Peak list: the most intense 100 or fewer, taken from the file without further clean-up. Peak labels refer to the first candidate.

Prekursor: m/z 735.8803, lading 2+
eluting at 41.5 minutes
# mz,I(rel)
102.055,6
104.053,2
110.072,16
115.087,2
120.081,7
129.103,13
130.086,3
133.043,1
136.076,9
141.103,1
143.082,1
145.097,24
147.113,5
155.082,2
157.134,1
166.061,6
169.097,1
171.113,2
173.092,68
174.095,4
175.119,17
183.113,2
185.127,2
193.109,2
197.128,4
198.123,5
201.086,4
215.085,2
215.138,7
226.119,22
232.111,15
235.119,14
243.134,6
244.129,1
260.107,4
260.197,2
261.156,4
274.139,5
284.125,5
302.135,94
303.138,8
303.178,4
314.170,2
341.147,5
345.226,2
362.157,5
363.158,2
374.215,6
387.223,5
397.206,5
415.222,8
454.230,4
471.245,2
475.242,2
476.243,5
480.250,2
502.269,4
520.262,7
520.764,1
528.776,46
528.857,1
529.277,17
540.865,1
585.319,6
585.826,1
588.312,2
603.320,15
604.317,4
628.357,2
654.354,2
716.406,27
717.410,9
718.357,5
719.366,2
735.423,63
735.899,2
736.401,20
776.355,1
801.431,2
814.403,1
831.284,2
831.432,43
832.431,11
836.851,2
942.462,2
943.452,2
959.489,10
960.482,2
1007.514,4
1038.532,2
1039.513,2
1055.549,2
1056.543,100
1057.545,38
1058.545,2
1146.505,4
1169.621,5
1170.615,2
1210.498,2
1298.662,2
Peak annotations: 175.119 is y1 | 303.178 is y2 | 374.215 is y3 | 502.269 is y4 | 603.320 is y5 | 716.406 is y6 | 831.432 is y7 | 959.489 is y8 | 480.250 is y8 2+ | 1056.543 is y9 | 528.776 is y9 2+ | 1169.621 is y10 | 585.319 is y10 2+ | 1298.662 is y11 | 173.092 is b2 | 302.135 is b3 | 415.222 is b4 | 814.403 is y7-NH3 | 942.462 is y8-NH3 | 471.245 is y8-H2O 2+ | 1038.532 is y9-H2O | 1039.513 is y9-NH3 | 520.262 is y9-NH3 2+ | 155.082 is b2-H2O | 284.125 is b3-H2O | 397.206 is b4-H2O | 145.097 is a2 | 274.139 is a3 | 387.223 is a4 | 197.128 is internal-LT-H2O | 198.123 is internal-PQ-CO | 201.086 is internal-AE | 215.138 is internal-LT | 226.119 is internal-PQ | 243.134 is internal-EL | 314.170 is internal-AEL | 341.147 is internal-PQN[Deamidated] | 454.230 is internal-LPQN[Deamidated] | 102.055 is imm E | 174.095 is b2 isotope | 303.138 is b3 isotope | 520.764 is y9-NH3 2+ isotope | 529.277 is y9 2+ isotope | 717.410 is y6 isotope | 832.431 is y7 isotope | 1057.545 is y9 isotope | 1058.545 is y9 2nd isotope | 1170.615 is y10 isotope
Call: TAELPQN[Deamidated]LTQAQR - near certain
Mods: deamidation on N7 | Monoisotopic mass: 1469.7474 Da | Precursor error: -0.9 ppm | Bond coverage: 11 of 12 | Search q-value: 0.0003 | Organism: Myxococcus xanthus | Precursor neutral mass: 1469.746 Da

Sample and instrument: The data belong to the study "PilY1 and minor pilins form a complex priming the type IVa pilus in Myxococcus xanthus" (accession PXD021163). Organism(s): Myxococcus xanthus DK 1622. Experimental condition: strain: DK1622 derivative. Digestion protease: trypsin. Analysis was carried out on Q Exactive.